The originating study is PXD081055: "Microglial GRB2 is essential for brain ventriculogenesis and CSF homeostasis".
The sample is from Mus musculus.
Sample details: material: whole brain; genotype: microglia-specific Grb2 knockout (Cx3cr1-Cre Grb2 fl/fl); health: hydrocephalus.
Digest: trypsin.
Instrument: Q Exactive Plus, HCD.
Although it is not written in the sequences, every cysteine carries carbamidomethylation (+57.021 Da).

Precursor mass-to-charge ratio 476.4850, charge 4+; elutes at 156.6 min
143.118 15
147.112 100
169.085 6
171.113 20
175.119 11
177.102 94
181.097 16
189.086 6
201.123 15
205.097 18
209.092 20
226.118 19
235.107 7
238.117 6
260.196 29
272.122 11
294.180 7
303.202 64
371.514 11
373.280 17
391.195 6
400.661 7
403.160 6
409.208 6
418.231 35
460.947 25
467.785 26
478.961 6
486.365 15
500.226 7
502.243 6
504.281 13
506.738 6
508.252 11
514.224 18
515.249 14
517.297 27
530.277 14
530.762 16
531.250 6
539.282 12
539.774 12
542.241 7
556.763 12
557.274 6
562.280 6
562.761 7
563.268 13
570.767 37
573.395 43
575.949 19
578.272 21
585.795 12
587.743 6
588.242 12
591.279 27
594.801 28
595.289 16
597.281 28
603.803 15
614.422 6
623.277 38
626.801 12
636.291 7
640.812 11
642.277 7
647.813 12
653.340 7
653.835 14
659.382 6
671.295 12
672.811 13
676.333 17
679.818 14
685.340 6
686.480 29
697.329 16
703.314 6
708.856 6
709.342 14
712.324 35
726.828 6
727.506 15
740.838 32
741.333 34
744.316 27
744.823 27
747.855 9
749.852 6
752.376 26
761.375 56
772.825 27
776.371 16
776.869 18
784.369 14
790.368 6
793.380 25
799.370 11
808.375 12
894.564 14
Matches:
1) LGFSEVELVQM[+15.9949]VVDGVK + a calcium ion in place of two protons (+37.947 Da) (site open) - good
Protein match: Creatine kinase B-type (Ckb, Q04447); Location: 342-358; Species: Mus musculus
What each peak is: a2 = 143.118, y1 = 147.112, b2 = 171.113, internal-VDG = 272.122, y3 = 303.202, y4 = 418.231, y5 = 517.297, y11-H2O^2+ = 626.801, y12-CH4SO^2+ = 653.340, y12-H2O^2+ = 676.333, y12^2+ = 685.340, y13^2+ = 749.852, y14-CH4SO^2+ = 761.375, y14-H2O^2+ = 784.369, y14^2+ = 793.380